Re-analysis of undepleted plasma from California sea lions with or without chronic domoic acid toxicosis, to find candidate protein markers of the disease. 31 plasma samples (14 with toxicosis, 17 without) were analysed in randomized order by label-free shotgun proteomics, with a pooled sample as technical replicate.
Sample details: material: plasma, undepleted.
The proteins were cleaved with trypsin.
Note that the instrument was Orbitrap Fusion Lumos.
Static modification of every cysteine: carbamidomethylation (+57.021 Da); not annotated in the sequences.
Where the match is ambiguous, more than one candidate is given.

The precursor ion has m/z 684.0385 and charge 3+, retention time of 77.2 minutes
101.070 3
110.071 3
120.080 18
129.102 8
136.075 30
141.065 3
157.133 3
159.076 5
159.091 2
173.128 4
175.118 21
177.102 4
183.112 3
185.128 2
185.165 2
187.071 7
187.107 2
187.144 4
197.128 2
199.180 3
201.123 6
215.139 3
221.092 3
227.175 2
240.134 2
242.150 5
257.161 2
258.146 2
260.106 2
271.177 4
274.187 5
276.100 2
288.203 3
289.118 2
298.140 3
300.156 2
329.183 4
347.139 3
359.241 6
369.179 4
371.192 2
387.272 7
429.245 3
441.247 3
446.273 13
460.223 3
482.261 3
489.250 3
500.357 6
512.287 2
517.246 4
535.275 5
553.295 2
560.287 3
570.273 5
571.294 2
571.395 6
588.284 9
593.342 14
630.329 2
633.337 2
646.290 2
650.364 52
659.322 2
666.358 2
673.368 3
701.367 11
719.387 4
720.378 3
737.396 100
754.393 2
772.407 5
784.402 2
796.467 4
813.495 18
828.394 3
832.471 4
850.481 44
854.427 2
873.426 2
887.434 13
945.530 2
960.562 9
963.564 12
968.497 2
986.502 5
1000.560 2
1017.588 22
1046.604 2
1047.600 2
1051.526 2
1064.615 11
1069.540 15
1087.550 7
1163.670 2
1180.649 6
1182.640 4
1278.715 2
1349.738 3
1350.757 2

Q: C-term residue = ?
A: Arginine (R)

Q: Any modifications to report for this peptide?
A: No reportable modification.

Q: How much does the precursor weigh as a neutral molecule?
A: Multiplying (m/z − 1.00728) by 3 gives a neutral mass of 2049.094 Da.

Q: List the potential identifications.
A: AGLSGMAIADVTLLSGFSALR
Match confidence: 99%

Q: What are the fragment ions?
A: 175.118 y1 | 288.203 y2 | 359.241 y3 | 446.273 y4 | 593.342 y5 | 650.364 y6 | 737.396 y7 | 850.481 y8 | 963.564 y9 | 1064.615 y10 | 1163.670 y11 | 1278.715 y12 | 1349.738 y13 | 242.150 b3 | 329.183 b4 | 517.246 b6 | 588.284 b7 | 701.367 b8 | 772.407 b9 | 887.434 b10 | 986.502 b11 | 1087.550 b12 | 271.177 y2-NH3 | 429.245 y4-NH3 | 633.337 y6-NH3 | 719.387 y7-H2O | 720.378 y7-NH3 | 832.471 y8-H2O | 1046.604 y10-H2O | 570.273 b7-H2O | 754.393 b9-H2O | 968.497 b11-H2O | 1069.540 b12-H2O | 101.070 a2 | 489.250 a6 | 560.287 a7 | 673.368 a8 | 141.065 SA-H2O internal | 157.133 AI-CO internal | 159.076 SA internal | 173.128 LS-CO internal | 183.112 LS-H2O internal | 185.128 AI internal | 187.071 AD internal | 187.144 TL-CO internal | 197.128 TL-H2O internal | 199.180 LL-CO internal | 201.123 LS internal | 215.139 TL internal | 227.175 LL internal | 240.134 GLS-H2O internal | 258.146 GLS internal | 260.106 GMA internal | 276.100 SGM internal | 300.156 IAD internal | 347.139 SGMA internal | 371.192 AIAD internal | 120.080 Imm-F | 1047.600 y10-H2O M+1

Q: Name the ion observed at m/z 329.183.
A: You are looking at b4 at m/z 329.183, which corresponds to the first 4 residues (AGLS), charge 1+.

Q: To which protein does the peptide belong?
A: Complement C4-B-like (LOC113927201, A0A6J2DQU4), residues 1476 to 1496.

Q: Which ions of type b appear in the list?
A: b3, b4, b6, b7, b8, b9, b10, b11 and b12.

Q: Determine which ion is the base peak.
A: For m/z 737.396, the assignment is y7: the last 7 residues (SGFSALR), charge 1+.